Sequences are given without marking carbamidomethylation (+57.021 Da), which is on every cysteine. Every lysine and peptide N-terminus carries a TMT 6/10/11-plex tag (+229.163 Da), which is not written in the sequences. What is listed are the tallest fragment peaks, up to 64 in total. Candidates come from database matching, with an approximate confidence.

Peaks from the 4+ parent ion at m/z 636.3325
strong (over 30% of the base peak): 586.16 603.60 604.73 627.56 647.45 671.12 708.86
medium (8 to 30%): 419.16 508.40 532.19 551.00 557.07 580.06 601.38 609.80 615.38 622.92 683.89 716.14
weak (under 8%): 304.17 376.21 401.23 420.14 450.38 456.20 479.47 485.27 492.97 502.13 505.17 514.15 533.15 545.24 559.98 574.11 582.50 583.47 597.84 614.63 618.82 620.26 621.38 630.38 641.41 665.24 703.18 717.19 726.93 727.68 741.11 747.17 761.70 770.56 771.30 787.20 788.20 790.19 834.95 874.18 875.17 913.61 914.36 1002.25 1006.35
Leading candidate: KTSDVETM[Oxidation]SSQSALALDER
Match confidence: confident, 99%
Molecular formula: C99[13C]8H182N26[15N]2O40S
Monoisotopic mass: 2541.2998 Da
Precursor mass error: +0.4 ppm
Share of listed intensity explained: 19%
Species: Mus musculus
Residues whose order the peaks leave open: K1-M8, S10-Q11, S12-A13, L14-A15, E18-R19
Identified fragments:
y(2): 304.17
y(3): 419.16
y(3) iso1: 420.14
y(4)-H2O: 514.15
y(4): 532.19
y(4) iso1: 533.15
y(10)++: 545.24
y(11)-H2O++ or y(11)-NH3++: 580.06
b(7)-H2O++: 601.38
b(8)++: 683.89
y(6): 716.14
y(6) iso1: 717.19
b(11)++: 834.95

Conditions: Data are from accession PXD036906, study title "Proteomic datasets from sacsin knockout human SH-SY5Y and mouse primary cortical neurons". Source organism: Mus musculus. Proteins were digested with trypsin. The technique used to fragment the peptides was CID. Fragment masses are of low resolution, good to about 0.5 m/z.